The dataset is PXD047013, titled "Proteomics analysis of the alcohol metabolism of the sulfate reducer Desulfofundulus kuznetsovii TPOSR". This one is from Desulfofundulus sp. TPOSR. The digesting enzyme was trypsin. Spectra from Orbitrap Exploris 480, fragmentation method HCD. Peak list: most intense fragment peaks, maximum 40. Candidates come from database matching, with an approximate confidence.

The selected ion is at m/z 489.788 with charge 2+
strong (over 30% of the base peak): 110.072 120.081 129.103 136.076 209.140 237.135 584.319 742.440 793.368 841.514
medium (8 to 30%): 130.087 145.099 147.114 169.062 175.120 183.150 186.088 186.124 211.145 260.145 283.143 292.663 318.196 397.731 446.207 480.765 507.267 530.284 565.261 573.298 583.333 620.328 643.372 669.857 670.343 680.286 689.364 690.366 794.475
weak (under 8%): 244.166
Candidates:
1. HVVLHAFR (confidence 99%)
Mods: none
Molecular formula: C46H71N15O9
Cleavages seen: 5 of 7
Measured neutral mass: 977.561 Da
Order not shown by the fragments: H5-F7
Explained peaks: y1+ = 175.120; y4+ = 530.284; y5+ = 643.372; y6+ = 742.440; y7+ = 841.514; b2+ = 237.135; b3-H2O+ = 318.196; a2+ = 209.140; H immonium = 110.072; F immonium = 120.081